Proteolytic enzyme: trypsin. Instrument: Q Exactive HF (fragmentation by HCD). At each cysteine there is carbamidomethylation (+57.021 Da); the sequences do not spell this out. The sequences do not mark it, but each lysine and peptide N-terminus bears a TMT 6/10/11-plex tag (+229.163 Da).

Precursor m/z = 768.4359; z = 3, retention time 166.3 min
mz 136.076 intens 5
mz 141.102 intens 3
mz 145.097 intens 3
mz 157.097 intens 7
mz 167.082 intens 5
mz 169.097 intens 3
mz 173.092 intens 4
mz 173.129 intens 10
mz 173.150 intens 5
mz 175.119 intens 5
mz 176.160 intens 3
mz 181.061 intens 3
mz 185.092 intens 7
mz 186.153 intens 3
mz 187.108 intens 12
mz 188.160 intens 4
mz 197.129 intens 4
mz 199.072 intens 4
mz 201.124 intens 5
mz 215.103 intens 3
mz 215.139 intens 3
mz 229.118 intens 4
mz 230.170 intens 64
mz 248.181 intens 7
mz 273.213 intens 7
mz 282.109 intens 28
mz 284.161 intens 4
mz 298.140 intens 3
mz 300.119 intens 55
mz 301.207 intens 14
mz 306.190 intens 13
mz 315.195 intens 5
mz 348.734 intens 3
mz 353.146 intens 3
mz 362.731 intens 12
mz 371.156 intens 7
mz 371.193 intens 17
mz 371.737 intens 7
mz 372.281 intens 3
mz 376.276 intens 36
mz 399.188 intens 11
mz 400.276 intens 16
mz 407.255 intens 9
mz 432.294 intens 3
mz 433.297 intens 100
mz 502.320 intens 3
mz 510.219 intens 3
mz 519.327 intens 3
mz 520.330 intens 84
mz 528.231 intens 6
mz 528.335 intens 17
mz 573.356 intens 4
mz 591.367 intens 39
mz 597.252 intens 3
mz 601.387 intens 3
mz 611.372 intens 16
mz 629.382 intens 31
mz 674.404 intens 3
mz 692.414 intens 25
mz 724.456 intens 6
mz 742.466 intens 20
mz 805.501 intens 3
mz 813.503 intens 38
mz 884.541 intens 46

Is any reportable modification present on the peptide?
No modification to report.

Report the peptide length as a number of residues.
19 residues in total.

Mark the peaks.
y2 = 433.297; y3 = 520.330; tag ion = 230.170; internal-PSD = 300.119; b7 = 884.541; y4 = 591.367; b6 = 813.503; y1 = 376.276; b4 = 629.382; internal-PSD-H2O = 282.109; y5 = 692.414; b5 = 742.466; b3 = 528.335; b4-H2O = 611.372; b2 = 400.276; b1 = 301.207; internal-DV-CO = 187.108; internal-PSDV = 399.188; internal-SL-CO = 173.129; internal-PS = 185.092; internal-APSD = 371.156; internal-PS-CO = 157.097; a1 = 273.213; internal-PSDVE = 528.231; b5-H2O = 724.456; internal-SL = 201.124; internal-PS-H2O = 167.082; y4-H2O = 573.356; internal-VE = 229.118; internal-TL-H2O = 197.129; internal-TA = 173.092; a2 = 372.281; internal-AP = 169.097; y3-H2O = 502.320; a4 = 601.387; internal-DV = 215.103; internal-AP-CO = 141.102; y6 = 805.501; y5-H2O = 674.404; internal-TL = 215.139; internal-TA-CO = 145.097

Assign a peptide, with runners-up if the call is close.
- AVQTLAAPSDVESLTASGK | 99%

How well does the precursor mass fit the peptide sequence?
We calculate m/z 768.4335, so the error is +3.2 ppm.

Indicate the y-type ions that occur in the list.
y1, y2, y3, y4, y5 and y6.

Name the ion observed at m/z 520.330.
m/z 520.330 is labelled y3, which refers to the last 3 residues (SGK), charge 1+.